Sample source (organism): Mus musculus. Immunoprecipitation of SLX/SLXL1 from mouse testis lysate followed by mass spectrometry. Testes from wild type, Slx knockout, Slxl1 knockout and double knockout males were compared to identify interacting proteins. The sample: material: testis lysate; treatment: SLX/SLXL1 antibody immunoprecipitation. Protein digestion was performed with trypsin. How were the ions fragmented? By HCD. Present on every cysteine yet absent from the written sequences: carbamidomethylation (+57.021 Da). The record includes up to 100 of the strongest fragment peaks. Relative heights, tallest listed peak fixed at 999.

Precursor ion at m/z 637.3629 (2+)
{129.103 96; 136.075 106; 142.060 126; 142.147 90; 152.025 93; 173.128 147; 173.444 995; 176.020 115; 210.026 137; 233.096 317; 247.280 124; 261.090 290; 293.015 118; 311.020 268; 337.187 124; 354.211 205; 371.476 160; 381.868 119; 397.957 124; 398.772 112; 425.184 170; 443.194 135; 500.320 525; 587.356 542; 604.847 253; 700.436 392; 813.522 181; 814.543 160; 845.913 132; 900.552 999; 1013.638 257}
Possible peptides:
1. EMISLLSPQKK | confident, 99%
Calculated mass: 1272.7112 Da | Precursor mass error: +0.1 ppm | Backbone bonds with an ion: 6 of 10 | Protein match: Afadin- and alpha-actinin-binding protein (Ssx2ip, Q8VC66) | Position in protein: 287-297 | Taxon: Mus musculus | Measured neutral mass: 1272.711 Da | Order not fixed by the main ion series: E1-M2, P8-K11
Annotation: 129.103: y1-18; 233.096: a2; 261.090: b2; 354.211: int. PQK; 443.194: b4-18; 500.320: y4; 587.356: y5; 700.436: y6; 813.522: y7; 900.552: y8; 1013.638: y9